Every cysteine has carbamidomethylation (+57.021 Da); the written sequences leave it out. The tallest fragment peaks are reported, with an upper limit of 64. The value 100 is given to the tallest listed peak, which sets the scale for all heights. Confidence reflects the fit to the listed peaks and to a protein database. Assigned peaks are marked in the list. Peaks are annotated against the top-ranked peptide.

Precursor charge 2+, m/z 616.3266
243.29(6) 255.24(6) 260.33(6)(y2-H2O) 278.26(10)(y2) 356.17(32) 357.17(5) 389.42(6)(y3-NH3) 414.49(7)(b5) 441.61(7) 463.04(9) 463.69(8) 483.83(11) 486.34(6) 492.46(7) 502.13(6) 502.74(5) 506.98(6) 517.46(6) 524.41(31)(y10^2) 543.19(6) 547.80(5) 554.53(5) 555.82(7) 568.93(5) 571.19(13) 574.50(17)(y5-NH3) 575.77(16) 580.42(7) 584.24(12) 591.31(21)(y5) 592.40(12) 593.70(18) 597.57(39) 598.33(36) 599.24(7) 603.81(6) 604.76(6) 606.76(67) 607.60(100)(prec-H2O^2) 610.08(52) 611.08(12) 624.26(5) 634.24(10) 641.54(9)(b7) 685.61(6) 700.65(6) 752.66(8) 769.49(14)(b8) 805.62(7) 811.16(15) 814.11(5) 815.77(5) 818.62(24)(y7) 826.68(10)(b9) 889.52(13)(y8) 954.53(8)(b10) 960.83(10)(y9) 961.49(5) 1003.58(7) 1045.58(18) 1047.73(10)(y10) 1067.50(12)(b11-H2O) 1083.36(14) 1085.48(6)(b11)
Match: AISAANLQGQMK
Confidence: 99%
Modified residues: none
Chemical formula: C51H90N16O17S
Monoisotopic mass: 1230.6391 Da
Error: -0.3 ppm
Matched intensity: 36%
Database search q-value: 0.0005
Neutral mass: 1230.639 Da

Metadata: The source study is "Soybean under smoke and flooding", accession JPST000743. Recorded for this sample: organism: Glycine max. Proteolysis was carried out with trypsin. Mass spectrometer used: LTQ Orbitrap. Expect fragment mass errors of up to 0.5 m/z.